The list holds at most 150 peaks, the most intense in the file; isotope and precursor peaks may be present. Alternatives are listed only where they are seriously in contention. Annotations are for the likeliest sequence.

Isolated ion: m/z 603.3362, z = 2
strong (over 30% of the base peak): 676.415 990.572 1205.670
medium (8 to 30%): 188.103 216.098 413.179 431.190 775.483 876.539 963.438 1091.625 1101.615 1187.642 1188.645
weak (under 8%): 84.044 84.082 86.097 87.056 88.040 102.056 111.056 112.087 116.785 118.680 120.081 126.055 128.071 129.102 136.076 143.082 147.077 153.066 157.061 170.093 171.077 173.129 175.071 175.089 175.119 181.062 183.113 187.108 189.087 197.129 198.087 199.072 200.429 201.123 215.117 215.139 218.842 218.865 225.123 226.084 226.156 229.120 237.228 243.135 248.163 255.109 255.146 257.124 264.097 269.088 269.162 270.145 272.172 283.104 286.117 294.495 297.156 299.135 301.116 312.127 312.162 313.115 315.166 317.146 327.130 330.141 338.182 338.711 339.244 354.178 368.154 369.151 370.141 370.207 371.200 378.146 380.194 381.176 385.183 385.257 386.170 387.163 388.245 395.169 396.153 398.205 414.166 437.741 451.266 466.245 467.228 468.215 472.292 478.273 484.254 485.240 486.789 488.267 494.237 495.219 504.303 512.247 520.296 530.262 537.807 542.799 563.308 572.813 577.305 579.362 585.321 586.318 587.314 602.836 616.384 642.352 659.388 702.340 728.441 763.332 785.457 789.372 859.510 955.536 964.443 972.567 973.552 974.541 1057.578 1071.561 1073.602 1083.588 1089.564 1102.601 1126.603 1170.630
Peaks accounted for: y1 +R 175.12, y2 +Y 338.18, y3 +L 451.27, y4 +K 579.36, y5 +P 676.42, y5++ 338.71, y6 +V 775.48, y6++ 388.25, y7 +T 876.54, y8 +N 990.57, y9 +T 1091.63, b2 +NT 216.10, b3 +N 330.14, b4 +T 431.19, b5 +V 530.26, y5-NH3 659.39, y7-NH3 859.51, y8-H2O 972.57, y8-NH3 973.55, y8-H2O++ 486.79, y9-H2O 1073.60, y9-NH3++ 537.81, b2-H2O 198.09, b2-NH3 199.07, b3-H2O 312.13, b3-NH3 313.12, b4-H2O 413.18, b4-NH3 414.17, b5-H2O 512.25, a1 87.06, a2 188.10, prec 1205.67, internal-TV-CO 173.13, internal-TV-H2O 183.11, internal-VP 197.13, internal-TV 201.12, internal-PK 226.16, internal-NTV-H2O 297.16, internal-TNT-H2O 299.14, internal-NTV 315.17, internal-TNT 317.15, Imm-K-NH3 84.08, Imm-L/I 86.10, Imm-R-NH3 112.09, Imm-Y 136.08
Ranking: {"NTNTVPKLYR": 0.99}
Precursor mass error: +1.2 ppm | Matched intensity: 71% | From protein: Transcription initiation factor IIA subunit 1 (GTF2A1, P52655) | Taxon: Homo sapiens | Measured neutral mass: 1204.658 Da

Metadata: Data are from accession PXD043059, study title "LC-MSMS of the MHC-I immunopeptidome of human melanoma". The sample was prepared from Homo sapiens. The sample: extract: MHC class I immunoprecipitated peptides. Note that the peptides were measured with no protease digestion. Acquired on orbitrap.